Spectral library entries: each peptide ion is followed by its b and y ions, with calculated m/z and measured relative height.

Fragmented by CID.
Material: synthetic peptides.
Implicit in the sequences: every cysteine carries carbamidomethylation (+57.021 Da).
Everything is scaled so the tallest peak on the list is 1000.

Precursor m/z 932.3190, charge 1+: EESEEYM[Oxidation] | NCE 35
329.117, 495 <y2>
346.124, 215 <b3>
458.159, 151 <y3>
475.167, 32 <b4>
587.202, 140 <y4>
604.210, 301 <b5>
674.234, 430 <y5>
767.273, 1000 <b6>

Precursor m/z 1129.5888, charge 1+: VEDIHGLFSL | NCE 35
366.202, 20 <y3>
457.229, 10 <b4>
536.308, 50 <y5>
594.288, 280 <b5>
651.310, 270 <b6>
673.367, 290 <y6>
764.394, 800 <b7>
786.451, 330 <y7>
901.478, 140 <y8>
911.462, 1000 <b8>
998.494, 440 <b9>

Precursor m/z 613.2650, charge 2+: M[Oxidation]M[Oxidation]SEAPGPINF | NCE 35
280.129, 110 <y2>
295.078, 10 <b2>
382.110, 20 <b3>
393.213, 20 <y3>
490.266, 80 <y4>
511.153, 160 <b4>
547.287, 40 <y5>
582.190, 1000 <b5>
644.340, 920 <y6>
679.243, 20 <b6>
715.377, 170 <y7>
736.264, 100 <b7>
833.317, 10 <b8>
931.452, 10 <y9>
946.401, 520 <b9>
1060.444, 50 <b10>

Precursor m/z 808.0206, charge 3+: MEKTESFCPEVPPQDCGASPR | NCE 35
359.204, 10 <y3>
487.262, 20 <y5>
494.219, 40 <y9++>
542.746, 1000 <y10++>
592.280, 30 <y11++>
619.276, 20 <b5>
620.255, 40 <b10++>
647.293, 50 <y6>
656.801, 20 <y12++>
669.789, 180 <b11++>
705.328, 160 <y13++>
706.308, 40 <b6>
718.315, 20 <b12++>
762.320, 40 <y7>
766.842, 30 <b13++>
785.343, 70 <y14++>
830.871, 20 <b14++>
853.376, 50 <b7>
902.393, 10 <y16++>
987.431, 50 <y9>
1013.407, 90 <b8>
1017.438, 10 <y18++>
1032.429, 20 <b18++>
1075.945, 10 <b19++>
1081.486, 10 <y19++>
1084.484, 440 <y10>
1124.471, 20 <b20++>
1183.552, 20 <y11>
1239.502, 20 <b10>
1338.570, 280 <b11>

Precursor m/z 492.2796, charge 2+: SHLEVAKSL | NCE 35
219.134, 330 <y2>
225.098, 920 <b2>
338.182, 530 <b3>
347.229, 160 <y3>
383.216, 110 <b7++>
418.266, 650 <y4>
426.732, 450 <b8++>
448.764, 230 <y8++>
467.225, 230 <b4>
517.334, 190 <y5>
566.293, 340 <b5>
637.330, 660 <b6>
646.377, 480 <y6>
759.461, 1000 <y7>
765.425, 550 <b7>
852.457, 30 <b8>

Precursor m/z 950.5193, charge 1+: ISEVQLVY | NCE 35
429.234, 30 <b4>
522.292, 30 <y4>
557.293, 100 <b5>
621.361, 20 <y5>
670.377, 260 <b6>
769.445, 1000 <b7>

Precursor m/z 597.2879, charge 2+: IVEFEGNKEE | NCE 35
213.160, 110 <b2>
277.103, 130 <y2>
342.202, 90 <b3>
353.156, 40 <y6++>
405.198, 90 <y3>
426.690, 30 <y7++>
459.240, 270 <b8++>
489.271, 120 <b4>
491.212, 80 <y8++>
519.241, 220 <y4>
523.761, 1000 <b9++>
540.746, 110 <y9++>
576.262, 470 <y5>
618.313, 110 <b5>
675.335, 190 <b6>
705.305, 160 <y6>
789.378, 90 <b7>
852.373, 230 <y7>
917.473, 530 <b8>
981.416, 380 <y8>
1046.515, 460 <b9>
1080.484, 20 <y9>

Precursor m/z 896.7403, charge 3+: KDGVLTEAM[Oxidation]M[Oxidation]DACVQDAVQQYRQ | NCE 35
303.178, 271 <y2>
361.683, 29 <y5++>
372.200, 14 <b7++>
400.219, 43 <b4>
466.241, 400 <y3>
504.249, 14 <y8++>
513.303, 114 <b5>
554.754, 14 <b10++>
568.278, 86 <y9++>
594.299, 443 <y4>
612.268, 71 <b11++>
614.351, 114 <b6>
617.812, 71 <y10++>
647.786, 71 <b12++>
697.828, 43 <y11++>
722.358, 1000 <y5>
727.802, 129 <b13++>
733.346, 129 <y12++>
743.393, 157 <b7>
777.336, 271 <b14++>
790.860, 71 <y13++>
814.430, 86 <b8>
821.426, 357 <y6>
841.365, 371 <b15++>
864.377, 157 <y14++>
892.464, 57 <y7>
934.397, 400 <b17++>
937.895, 57 <y15++>
961.466, 100 <b9>
973.414, 143 <y16++>
983.931, 900 <b18++>
1007.490, 314 <y8>
1037.935, 43 <y17++>
1047.961, 585 <b19++>
1088.459, 157 <y18++>
1108.501, 71 <b10>
1111.990, 743 <b20++>
1135.549, 343 <y9>
1145.001, 57 <y19++>
1193.522, 857 <b21++>
1194.535, 700 <y20++>
1223.046, 29 <y21++>
1223.528, 71 <b11>
1234.617, 86 <y10>
1271.572, 685 <b22++>
1280.559, 57 <y22++>
1294.565, 86 <b12>
1394.648, 57 <y11>
1454.596, 43 <b13>
1553.664, 43 <b14>